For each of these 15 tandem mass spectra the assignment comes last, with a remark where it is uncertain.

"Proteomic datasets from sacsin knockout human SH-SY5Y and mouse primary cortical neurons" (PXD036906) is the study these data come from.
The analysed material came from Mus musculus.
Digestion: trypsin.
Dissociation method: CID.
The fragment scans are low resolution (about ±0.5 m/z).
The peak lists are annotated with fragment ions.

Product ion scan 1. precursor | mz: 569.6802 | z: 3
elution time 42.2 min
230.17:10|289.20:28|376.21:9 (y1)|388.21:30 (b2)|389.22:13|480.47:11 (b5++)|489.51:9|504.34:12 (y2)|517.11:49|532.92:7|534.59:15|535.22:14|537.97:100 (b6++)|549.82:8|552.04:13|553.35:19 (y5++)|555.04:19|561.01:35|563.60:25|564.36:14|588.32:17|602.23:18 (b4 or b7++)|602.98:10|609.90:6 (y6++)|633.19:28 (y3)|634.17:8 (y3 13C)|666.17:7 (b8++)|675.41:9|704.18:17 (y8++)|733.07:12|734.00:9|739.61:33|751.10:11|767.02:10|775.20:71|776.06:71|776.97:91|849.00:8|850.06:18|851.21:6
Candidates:
1) (+229.16)-ASTLK(+229.16)DEQK(+229.16), probability 99%
Monoisotopic mass: 1706.0183 Da | Mass error: +0.3 ppm | Share of listed intensity explained: 30% | Bonds covered: 8 of 8 | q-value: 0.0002 | Neutral mass: 1706.019 Da

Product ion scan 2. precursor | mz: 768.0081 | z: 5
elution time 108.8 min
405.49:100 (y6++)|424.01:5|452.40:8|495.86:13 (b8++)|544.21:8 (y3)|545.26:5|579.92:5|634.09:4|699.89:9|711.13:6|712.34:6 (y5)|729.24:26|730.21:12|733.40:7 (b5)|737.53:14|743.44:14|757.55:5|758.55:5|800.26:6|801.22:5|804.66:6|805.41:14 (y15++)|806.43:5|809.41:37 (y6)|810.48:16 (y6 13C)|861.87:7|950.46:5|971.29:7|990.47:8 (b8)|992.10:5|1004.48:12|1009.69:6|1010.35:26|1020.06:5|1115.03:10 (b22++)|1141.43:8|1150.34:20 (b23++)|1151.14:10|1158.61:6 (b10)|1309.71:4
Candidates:
1) (+229.16)-DVFAALGSPAPATGASGQASELAPSTADSAVPPAPAK(+229.16), probability 90%
Monoisotopic mass: 3835.0045 Da | Mass error: -0.1 ppm | Share of listed intensity explained: 51% | Bonds covered: 8 of 36 | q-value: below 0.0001 | Neutral mass: 3835.004 Da

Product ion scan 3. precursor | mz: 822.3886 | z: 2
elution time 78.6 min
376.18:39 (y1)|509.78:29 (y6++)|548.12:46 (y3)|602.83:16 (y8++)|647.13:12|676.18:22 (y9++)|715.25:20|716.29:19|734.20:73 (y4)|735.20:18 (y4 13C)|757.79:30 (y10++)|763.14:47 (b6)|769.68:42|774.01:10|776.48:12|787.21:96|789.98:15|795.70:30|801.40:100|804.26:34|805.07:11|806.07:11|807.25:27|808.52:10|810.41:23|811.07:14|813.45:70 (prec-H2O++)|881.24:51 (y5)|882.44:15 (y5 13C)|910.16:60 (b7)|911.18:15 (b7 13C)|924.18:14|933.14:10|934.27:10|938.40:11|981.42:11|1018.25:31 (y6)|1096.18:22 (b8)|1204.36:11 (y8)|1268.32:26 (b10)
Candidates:
1) (+42.01)-SYFGEHFWGDK(+229.16), probability 99%
Monoisotopic mass: 1642.7619 Da | Mass error: +0.5 ppm | Share of listed intensity explained: 53% | Bonds covered: 8 of 10 | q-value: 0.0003 | Neutral mass: 1642.763 Da

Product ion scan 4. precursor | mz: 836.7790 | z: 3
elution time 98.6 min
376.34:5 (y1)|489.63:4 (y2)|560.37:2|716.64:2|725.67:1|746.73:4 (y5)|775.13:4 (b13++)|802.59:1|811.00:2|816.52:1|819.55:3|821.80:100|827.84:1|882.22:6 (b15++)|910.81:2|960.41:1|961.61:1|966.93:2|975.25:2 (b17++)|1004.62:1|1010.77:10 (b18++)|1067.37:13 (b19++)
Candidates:
1) (+229.16)-ELGEDSAFGNSLVDVGEALK(+229.16), probability 90%
Monoisotopic mass: 2507.3161 Da | Mass error: -0.4 ppm | Share of listed intensity explained: 28% | Bonds covered: 5 of 19 | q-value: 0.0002 | Neutral mass: 2507.315 Da

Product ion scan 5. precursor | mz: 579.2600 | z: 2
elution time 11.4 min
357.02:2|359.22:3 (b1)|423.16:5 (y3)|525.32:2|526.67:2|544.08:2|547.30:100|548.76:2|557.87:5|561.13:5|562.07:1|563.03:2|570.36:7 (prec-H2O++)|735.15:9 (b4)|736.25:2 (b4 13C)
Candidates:
1) (+229.16)-EC(+57.02)TDM(+15.99)TR, probability 90%
Monoisotopic mass: 1156.5055 Da | Mass error: -0.1 ppm | Share of listed intensity explained: 17% | Bonds covered: 2 of 6 | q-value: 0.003 | Neutral mass: 1156.505 Da

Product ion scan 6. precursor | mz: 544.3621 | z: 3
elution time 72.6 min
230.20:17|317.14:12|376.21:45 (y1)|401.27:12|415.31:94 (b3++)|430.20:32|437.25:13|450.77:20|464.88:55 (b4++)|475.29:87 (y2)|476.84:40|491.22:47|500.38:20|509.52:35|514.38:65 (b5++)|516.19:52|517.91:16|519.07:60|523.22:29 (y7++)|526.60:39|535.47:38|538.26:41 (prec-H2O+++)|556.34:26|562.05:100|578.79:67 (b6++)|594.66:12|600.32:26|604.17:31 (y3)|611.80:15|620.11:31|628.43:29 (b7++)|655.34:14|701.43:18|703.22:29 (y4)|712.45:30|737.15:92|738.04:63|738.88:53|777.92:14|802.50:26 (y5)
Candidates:
1) (+229.16)-K(+229.16)LEVVEVK(+229.16), probability 99%
Monoisotopic mass: 1630.0638 Da | Mass error: +0.4 ppm | Share of listed intensity explained: 39% | Bonds covered: 6 of 7 | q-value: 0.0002 | Neutral mass: 1630.064 Da

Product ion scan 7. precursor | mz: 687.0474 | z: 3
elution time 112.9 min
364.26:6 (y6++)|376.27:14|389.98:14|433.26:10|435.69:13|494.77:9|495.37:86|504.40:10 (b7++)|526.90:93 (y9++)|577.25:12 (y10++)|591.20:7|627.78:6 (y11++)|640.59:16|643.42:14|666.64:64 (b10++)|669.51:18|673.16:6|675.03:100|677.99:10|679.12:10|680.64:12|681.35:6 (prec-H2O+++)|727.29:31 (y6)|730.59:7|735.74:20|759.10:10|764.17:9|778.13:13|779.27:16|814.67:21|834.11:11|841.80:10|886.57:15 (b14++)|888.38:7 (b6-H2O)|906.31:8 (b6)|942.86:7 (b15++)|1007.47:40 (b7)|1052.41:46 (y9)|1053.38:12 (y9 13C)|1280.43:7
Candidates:
1) (+229.16)-ILDFSTTPDLPDQVLR, probability 90%
Monoisotopic mass: 2058.1200 Da | Mass error: +0.2 ppm | Share of listed intensity explained: 44% | Bonds covered: 6 of 15 | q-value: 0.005 | Neutral mass: 2058.120 Da

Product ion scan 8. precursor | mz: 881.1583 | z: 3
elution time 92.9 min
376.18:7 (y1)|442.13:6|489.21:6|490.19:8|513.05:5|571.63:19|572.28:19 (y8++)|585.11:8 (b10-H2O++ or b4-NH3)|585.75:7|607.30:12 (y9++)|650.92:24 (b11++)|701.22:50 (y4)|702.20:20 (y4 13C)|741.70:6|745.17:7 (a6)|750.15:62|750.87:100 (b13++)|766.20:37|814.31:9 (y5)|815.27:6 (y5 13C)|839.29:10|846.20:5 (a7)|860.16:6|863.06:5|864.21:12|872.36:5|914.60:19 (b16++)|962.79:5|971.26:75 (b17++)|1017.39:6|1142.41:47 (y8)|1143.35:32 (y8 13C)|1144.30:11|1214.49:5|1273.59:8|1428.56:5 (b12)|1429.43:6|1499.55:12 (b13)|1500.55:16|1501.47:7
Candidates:
1) (+229.16)-TSSPGNTLSLLQAPC(+57.02)ALPLDK(+229.16), probability 90%
Monoisotopic mass: 2640.4562 Da | Mass error: -1.2 ppm | Share of listed intensity explained: 64% | Bonds covered: 6 of 20 | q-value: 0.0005 | Neutral mass: 2640.453 Da

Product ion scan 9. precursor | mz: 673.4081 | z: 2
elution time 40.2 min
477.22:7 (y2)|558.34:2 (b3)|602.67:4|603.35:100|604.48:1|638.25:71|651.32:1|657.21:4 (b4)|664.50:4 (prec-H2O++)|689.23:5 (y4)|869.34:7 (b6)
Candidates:
1) (+229.16)-TVQVPDTK(+229.16), probability 75%
2) (+229.16)-LSVQPDTK(+229.16), probability 15%
The evidence is split between these peptides.
Neutral mass: 1344.802 Da

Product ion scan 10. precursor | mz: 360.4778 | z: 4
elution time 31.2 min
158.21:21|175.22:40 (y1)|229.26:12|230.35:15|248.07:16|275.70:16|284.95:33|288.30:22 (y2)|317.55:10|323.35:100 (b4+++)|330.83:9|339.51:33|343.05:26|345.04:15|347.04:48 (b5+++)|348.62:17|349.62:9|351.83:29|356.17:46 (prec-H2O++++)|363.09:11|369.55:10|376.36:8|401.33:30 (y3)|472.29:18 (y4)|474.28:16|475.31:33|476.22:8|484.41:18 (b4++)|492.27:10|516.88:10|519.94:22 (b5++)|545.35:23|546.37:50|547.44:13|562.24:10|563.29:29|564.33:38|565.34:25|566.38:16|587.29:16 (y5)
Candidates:
1) (+229.16)-HK(+229.16)QDALLR, probability 99%
Monoisotopic mass: 1437.8822 Da | Mass error: -0.1 ppm | Share of listed intensity explained: 39% | Bonds covered: 5 of 7 | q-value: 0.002 | Neutral mass: 1437.882 Da

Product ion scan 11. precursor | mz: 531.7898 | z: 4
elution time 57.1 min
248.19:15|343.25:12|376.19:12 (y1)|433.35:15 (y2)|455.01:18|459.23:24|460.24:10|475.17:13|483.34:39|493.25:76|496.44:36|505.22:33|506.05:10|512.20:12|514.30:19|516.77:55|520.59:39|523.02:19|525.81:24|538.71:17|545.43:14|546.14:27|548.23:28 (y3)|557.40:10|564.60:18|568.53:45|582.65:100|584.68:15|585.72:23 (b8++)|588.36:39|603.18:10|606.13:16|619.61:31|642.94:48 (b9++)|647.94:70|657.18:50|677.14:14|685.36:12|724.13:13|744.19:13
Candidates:
1) (+229.16)-HIIATEYLNYEDGK(+229.16), probability 90%
Monoisotopic mass: 2123.1305 Da | Mass error: -0.2 ppm | Share of listed intensity explained: 11% | Bonds covered: 5 of 13 | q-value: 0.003 | Neutral mass: 2123.130 Da

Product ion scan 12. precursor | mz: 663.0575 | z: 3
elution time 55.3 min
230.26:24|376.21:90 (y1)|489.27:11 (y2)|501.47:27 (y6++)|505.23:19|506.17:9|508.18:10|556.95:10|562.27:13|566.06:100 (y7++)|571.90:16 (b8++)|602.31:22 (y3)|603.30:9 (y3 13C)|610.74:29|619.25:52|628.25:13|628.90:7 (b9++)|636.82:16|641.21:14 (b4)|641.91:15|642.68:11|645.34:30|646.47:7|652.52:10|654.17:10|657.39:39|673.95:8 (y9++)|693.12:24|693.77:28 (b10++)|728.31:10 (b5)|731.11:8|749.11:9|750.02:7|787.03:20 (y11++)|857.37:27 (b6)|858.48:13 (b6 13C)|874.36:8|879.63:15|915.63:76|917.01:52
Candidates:
1) (+229.16)-NALLSEERNELLK(+229.16), probability 98%
Monoisotopic mass: 1986.1515 Da | Mass error: -0.4 ppm | Share of listed intensity explained: 44% | Bonds covered: 10 of 12 | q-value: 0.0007 | Neutral mass: 1986.151 Da

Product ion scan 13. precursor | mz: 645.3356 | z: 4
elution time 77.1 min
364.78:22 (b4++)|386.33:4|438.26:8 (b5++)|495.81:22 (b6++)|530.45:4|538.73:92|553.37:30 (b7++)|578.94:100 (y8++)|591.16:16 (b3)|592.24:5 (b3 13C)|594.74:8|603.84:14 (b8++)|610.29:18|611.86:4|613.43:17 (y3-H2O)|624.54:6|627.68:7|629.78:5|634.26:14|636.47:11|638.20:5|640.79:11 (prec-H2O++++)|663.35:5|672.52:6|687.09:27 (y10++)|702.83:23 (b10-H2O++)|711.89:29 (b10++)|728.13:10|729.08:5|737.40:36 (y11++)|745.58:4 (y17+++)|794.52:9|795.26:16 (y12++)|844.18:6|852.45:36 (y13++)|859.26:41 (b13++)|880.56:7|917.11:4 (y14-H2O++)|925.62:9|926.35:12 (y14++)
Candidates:
1) (+229.16)-DFVHFDDTSEPPTETVRK(+229.16), probability 99%
Monoisotopic mass: 2577.3117 Da | Mass error: +0.6 ppm | Share of listed intensity explained: 67% | Bonds covered: 9 of 17 | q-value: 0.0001 | Neutral mass: 2577.313 Da

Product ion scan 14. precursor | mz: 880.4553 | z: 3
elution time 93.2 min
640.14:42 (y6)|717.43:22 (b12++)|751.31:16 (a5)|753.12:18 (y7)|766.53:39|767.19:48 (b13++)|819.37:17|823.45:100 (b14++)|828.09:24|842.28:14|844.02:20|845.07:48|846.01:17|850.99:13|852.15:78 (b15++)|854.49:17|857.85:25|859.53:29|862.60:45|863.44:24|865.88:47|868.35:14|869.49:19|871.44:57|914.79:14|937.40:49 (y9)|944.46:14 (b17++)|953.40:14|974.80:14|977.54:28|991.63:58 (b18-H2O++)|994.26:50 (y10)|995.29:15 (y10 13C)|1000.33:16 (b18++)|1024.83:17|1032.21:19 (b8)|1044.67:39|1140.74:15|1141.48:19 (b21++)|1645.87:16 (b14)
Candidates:
1) (+229.16)-LGYDTGPVDTQGVLGPSLPQGNPQ, probability 60%
Neutral mass: 2638.344 Da

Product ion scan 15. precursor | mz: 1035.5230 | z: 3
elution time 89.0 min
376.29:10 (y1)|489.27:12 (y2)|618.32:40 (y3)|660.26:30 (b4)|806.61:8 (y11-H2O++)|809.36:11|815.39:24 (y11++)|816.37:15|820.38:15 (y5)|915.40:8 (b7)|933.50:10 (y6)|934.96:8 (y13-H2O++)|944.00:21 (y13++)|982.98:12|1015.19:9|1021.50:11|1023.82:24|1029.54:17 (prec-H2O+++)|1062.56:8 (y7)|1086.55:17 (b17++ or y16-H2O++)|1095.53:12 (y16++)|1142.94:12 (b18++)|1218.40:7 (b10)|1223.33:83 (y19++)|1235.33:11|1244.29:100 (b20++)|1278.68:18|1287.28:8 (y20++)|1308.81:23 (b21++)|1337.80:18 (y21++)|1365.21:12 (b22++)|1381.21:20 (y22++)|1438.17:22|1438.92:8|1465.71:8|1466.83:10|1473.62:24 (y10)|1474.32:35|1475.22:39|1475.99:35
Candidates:
1) (+229.16)-NSTQPSASSEQERPWQEISDEIK(+229.16), probability 99%
Monoisotopic mass: 3103.5464 Da | Mass error: +0.3 ppm | Share of listed intensity explained: 67% | Bonds covered: 14 of 22 | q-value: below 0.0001 | Neutral mass: 3103.547 Da